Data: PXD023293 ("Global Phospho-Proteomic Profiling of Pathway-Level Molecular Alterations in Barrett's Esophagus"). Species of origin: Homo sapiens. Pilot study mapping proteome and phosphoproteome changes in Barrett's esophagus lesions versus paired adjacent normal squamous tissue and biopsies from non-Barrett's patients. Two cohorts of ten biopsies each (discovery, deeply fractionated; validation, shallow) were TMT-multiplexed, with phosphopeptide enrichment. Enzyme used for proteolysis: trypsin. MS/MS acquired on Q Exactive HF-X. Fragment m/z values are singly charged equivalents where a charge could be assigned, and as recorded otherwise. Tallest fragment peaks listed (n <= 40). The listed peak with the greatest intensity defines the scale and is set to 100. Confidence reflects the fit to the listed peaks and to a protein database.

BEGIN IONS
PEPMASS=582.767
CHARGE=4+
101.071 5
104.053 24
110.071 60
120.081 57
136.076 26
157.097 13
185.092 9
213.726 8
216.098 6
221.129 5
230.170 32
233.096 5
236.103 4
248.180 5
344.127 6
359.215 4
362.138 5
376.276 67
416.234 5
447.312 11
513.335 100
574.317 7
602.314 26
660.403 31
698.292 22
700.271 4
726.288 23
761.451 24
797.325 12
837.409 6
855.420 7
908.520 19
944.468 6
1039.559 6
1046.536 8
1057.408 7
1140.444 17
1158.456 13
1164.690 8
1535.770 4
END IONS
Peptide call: PSQM[Oxidation]EHAMETMMFTFHK[TMT6plex]
Reliability: strong, 90%
Mods: oxidation on M4 and a TMT 6/10/11-plex tag on K17; Explained intensity: 80%; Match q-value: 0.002; From protein: Protein S100-A10 (S100A10, P60903); Protein's organism: Homo sapiens; Observed mass: 2327.039 Da; Order not fixed by the main ion series: P1-S2, Q3-H6, M8-E9
Explained peaks:
- y(2), 513.335
- y(1), 376.276
- imm(H), 110.071
- imm(F), 120.081
- intact tag, 230.170
- y(3), 660.403
- y(4), 761.451
- imm(M), 104.053
- b(6), 726.288
- a(6), 698.292
- y(5), 908.520
- b(10)-H2O, 1140.444
- a(2), 157.097
- b(10), 1158.456
- b(7), 797.325
- b(2), 185.092
- b(9), 1057.408
- int SQ, 216.098
- int MET-H2O, 344.127
- y(6), 1039.559
- int MET, 362.138
- imm(Q), 101.071
- int TM, 233.096